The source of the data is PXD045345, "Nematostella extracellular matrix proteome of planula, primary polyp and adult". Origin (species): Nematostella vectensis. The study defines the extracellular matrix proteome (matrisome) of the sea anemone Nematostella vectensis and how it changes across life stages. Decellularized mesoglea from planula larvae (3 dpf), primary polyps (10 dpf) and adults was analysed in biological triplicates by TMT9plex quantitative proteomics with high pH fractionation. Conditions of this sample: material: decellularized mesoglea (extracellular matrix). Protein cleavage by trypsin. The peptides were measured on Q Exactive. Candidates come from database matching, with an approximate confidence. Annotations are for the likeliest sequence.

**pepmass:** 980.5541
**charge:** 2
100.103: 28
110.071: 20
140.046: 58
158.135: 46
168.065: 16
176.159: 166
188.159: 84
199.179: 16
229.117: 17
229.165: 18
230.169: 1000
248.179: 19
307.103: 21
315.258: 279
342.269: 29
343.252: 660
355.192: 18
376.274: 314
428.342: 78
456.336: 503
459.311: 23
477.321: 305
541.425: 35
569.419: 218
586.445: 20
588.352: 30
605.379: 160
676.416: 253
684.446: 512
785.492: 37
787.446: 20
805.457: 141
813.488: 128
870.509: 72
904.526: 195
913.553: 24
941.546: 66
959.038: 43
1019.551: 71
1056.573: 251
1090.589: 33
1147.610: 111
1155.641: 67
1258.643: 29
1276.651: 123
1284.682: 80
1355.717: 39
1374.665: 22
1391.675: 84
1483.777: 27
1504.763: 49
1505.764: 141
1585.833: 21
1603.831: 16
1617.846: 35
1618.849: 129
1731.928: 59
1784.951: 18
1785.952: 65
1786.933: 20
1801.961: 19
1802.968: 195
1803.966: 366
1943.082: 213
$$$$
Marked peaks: 376.274 y1; 477.321 y2; 605.379 y3; 676.416 y4; 805.457 y5; 904.526 y6; 1019.551 y7; 1090.589 y8; 1147.610 y9; 1276.651 y10; 1391.675 y11; 1504.763 y12; 1617.846 y13; 343.252 b1; 456.336 b2; 569.419 b3; 684.446 b4; 813.488 b5; 870.509 b6; 941.546 b7; 1056.573 b8; 1155.641 b9; 1284.682 b10; 1355.717 b11; 1483.777 b12; 459.311 y2-18; 588.352 y3-17; 787.446 y5-18; 1258.643 y10-18; 315.258 a1; 428.342 a2; 541.425 a3; 785.492 a5; 913.553 a7; 229.117 int LD; 230.169 tag ion
Sequences that fit: {"(+229.16)-LLLDEGADVEAQTK(+229.16)": "99%"}
Calculated mass: 1959.0930 Da; Precursor mass error: +0.3 ppm; Matched intensity: 76%; Bonds covered: 13 of 13; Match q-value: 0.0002; Organism: Nematostella vectensis; Observed mass: 1959.094 Da; Residues the ladder does not order: none